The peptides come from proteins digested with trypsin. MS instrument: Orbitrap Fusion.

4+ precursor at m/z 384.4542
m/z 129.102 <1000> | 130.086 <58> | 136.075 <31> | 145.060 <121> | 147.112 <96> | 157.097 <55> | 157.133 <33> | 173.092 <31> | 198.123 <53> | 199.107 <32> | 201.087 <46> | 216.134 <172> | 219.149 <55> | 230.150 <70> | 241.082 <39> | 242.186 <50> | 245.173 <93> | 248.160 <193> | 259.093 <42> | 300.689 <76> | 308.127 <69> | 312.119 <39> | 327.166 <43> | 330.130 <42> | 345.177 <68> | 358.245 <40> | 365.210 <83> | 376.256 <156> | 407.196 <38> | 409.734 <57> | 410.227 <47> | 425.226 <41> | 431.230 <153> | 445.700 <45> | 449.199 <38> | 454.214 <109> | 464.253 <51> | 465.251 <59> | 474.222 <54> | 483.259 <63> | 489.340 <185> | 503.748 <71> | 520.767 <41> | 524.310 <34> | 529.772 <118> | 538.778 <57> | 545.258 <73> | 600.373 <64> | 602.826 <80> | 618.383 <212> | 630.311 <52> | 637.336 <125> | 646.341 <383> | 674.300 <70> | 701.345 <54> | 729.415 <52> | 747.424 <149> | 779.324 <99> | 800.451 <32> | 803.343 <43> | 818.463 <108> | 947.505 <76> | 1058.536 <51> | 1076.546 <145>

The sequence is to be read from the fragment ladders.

The neutral mass calculated from the precursor m/z 384.4542 and charge 4+ is 1533.788 Da.

The y-ion series, read from the C-terminus, with a start of 19.018 (water plus a proton):
y1 147.112: +128.094 = K
y2 248.160: +101.048 = T
y3 376.256: +128.096 = K
y4 489.340: +113.084 = L/I
y5 618.383: +129.043 = E
y6 747.424: +129.041 = E
y7 818.463: +71.039 = A
y8 947.505: +129.042 = E
y9 1076.546: +129.041 = E
Last y -> MH+ (whole peptide): 458.25 = an open gap

So far the sequence reads <458.25>EEAEELKTK, with masses in place of the unread parts. L is written for L/I.

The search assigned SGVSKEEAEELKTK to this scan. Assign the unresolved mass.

Gap 458.25 -> SGVSK (458.249)
Calculated mass 1533.789 Da; observed 1533.788 Da.

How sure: confident, 99%
Identified fragments: 129.102 y(1)-H2O, 646.341 y(11)(2+), 618.383 y(5), 248.160 y(2), 489.340 y(4), 216.134 a(3), 376.256 y(3), 431.230 y(11)(3+), 747.424 y(6), 1076.546 y(9), 637.336 y(11)-H2O(2+), 145.060 b(2), 529.772 y(9)-H2O(2+), 818.463 y(7), 147.112 y(1), 245.173 y(4)(2+), 365.210 y(6)-H2O(2+), 602.826 y(10)(2+), 300.689 y(5)-H2O(2+), 947.505 y(8), 230.150 y(2)-H2O, 345.177 int. SKE, 600.373 y(5)-H2O, 483.259 y(13)(3+), 465.251 y(8)-H2O(2+), 130.086 y(1)-NH3, 538.778 y(9)(2+), 409.734 y(7)(2+), 157.097 int. GV, 474.222 int. SKEE, 729.415 y(6)-H2O, 1058.536 y(9)-H2O, 464.253 y(12)(3+), 242.186 int. LK, 201.087 int. EA, 327.166 int. SKE-H2O, 330.130 int. EEA, 259.093 int. EE, 358.245 y(3)-H2O, 312.119 int. EEA-H2O, 241.082 int. EE-H2O, 800.451 y(7)-H2O, 173.092 int. EA-CO